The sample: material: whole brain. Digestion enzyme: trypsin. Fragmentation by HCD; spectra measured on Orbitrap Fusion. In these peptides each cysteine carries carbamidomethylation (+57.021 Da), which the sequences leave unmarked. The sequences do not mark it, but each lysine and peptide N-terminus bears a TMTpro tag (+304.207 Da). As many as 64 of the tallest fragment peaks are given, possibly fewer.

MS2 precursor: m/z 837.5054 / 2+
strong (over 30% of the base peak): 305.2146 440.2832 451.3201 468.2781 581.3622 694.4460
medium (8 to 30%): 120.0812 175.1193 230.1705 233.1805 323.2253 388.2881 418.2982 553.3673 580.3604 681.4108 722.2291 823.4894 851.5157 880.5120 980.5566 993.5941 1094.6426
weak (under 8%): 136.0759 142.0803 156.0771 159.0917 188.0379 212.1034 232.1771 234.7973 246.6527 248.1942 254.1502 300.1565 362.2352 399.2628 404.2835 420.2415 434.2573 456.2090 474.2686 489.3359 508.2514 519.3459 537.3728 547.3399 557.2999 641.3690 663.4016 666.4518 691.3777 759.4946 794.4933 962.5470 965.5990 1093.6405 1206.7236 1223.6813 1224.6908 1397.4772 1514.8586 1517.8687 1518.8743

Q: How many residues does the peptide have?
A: It has 9 residues.

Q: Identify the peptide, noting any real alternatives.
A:
1. YIIEGLTEK (99%)

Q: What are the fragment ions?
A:
m/z 136.0759: imm Y
m/z 300.1565: int IEG
m/z 305.2146: tag ion
m/z 440.2832: a1
m/z 451.3201: y1
m/z 468.2781: b1
m/z 553.3673: a2
m/z 580.3604: y2
m/z 581.3622: b2
m/z 663.4016: y3-H2O
m/z 666.4518: a3
m/z 681.4108: y3
m/z 694.4460: b3
m/z 794.4933: y4
m/z 823.4894: b4
m/z 851.5157: y5
m/z 880.5120: b5
m/z 962.5470: y6-H2O
m/z 965.5990: a6
m/z 980.5566: y6
m/z 993.5941: b6
m/z 1093.6405: y7
m/z 1094.6426: b7
m/z 1206.7236: y8
m/z 1223.6813: b8
m/z 1224.6908: b8 isotope

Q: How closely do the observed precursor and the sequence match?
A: Calculation gives m/z 837.5021, hence an error of +3.9 ppm.

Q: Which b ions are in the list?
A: b1, b2, b3, b4, b5, b6, b7 and b8.

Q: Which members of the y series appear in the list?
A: y1, y2, y3, y4, y5, y6, y7 and y8.

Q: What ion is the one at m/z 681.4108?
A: m/z 681.4108 is labelled y3, which refers to the last 3 residues (TEK), charge 1+.